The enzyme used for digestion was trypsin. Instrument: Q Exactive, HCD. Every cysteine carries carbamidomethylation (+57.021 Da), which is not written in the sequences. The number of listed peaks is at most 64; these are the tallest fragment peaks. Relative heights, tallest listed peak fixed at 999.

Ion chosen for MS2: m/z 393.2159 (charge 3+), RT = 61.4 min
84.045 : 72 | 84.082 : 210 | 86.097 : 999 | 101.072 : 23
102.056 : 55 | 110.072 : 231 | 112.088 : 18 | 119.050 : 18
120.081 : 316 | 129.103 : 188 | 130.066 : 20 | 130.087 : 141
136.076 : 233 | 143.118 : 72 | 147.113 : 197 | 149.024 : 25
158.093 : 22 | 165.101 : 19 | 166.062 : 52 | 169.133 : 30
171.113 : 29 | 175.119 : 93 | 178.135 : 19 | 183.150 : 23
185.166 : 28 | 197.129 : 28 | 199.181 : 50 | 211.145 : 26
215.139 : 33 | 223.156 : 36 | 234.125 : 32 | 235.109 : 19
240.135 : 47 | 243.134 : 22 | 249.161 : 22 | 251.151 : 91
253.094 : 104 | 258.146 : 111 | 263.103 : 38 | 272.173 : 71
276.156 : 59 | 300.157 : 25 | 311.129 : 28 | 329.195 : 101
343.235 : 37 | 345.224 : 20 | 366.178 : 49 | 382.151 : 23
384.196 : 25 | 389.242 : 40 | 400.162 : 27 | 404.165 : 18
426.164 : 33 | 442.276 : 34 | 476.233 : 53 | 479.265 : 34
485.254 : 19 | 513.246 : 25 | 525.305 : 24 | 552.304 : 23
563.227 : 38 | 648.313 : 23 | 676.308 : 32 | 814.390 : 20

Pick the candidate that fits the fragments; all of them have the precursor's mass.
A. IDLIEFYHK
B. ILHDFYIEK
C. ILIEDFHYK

Best fit: B
b and y ion matches: 1 for A, 7 for B and 2 for C.

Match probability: 0.99
Peak labels: 84.045 = E-18 immonium, 84.082 = K-17 immonium, 86.097 = L/I immonium, 102.056 = E immonium, 110.072 = H immonium, 120.081 = F immonium, 129.103 = y_1-18, 130.087 = y_1-17, 136.076 = Y immonium, 147.113 = y_1, 199.181 = a_2, 215.139 = internal-IE-28, 223.156 = internal-LH-28, 235.109 = internal-DF-28, 240.135 = b_4^2, 243.134 = internal-IE, 251.151 = internal-LH, 253.094 = internal-HD, 258.146 = y_2-18, 263.103 = internal-DF, 276.156 = y_2, 366.178 = internal-LHD, 389.242 = y_3, 400.162 = internal-HDF, 426.164 = internal-DFY, 476.233 = y_7^2, 479.265 = b_4, 513.246 = internal-LHDF, 552.304 = y_4, 563.227 = internal-HDFY